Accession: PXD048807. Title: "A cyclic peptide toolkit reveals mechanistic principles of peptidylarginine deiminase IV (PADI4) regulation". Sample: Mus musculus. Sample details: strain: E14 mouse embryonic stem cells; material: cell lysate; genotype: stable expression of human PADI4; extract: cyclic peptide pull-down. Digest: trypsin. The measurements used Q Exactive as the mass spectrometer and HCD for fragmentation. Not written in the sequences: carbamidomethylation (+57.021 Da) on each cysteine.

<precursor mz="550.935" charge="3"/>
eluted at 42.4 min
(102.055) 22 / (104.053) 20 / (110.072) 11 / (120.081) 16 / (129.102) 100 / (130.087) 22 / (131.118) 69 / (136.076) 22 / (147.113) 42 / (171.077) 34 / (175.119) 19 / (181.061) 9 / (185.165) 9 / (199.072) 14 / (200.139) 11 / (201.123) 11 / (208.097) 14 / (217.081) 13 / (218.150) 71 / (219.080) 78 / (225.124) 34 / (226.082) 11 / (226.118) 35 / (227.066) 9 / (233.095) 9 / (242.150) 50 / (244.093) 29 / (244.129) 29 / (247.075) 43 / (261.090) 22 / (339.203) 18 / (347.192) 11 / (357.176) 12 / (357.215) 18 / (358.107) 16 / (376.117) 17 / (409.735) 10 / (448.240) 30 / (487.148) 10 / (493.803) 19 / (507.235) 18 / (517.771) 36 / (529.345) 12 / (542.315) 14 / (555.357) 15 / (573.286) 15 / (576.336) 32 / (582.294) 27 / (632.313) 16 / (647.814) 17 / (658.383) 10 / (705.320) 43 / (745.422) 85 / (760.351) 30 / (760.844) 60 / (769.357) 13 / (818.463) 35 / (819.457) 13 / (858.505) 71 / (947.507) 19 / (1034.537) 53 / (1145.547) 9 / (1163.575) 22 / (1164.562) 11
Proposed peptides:
1. IQDMESELEKTEAK [confident]
Chemical formula: C68H115N17O28S | Theoretical neutral mass: 1649.7818 Da | Bond coverage: 12 of 13 | Organism: Mus musculus | Order taken from the database: L8-E9
Assignments: 147.113 is y1, 218.150 is y2, 347.192 is y3, 448.240 is y4, 576.336 is y5, 818.463 is y7, 409.735 is y7^2+, 947.507 is y8, 1034.537 is y9, 517.771 is y9^2+, 1163.575 is y10, 582.294 is y10^2+, 647.814 is y11^2+, 705.320 is y12^2+, 769.357 is y13^2+, 242.150 is b2, 357.176 is b3, 129.102 is y1-18, 130.087 is y1-17, 200.139 is y2-18, 201.123 is y2-17, 573.286 is y10-18^2+, 760.351 is y13-18^2+, 760.844 is y13-17^2+, 225.124 is b2-17, 199.072 is int ES-18, 217.081 is int ES, 219.080 is int DM-28, 233.095 is int ME-28, 244.093 is int QD, 247.075 is int DM, 261.090 is int ME, 358.107 is int DME-18, 376.117 is int DME, 102.055 is imm(E), 104.053 is imm(M)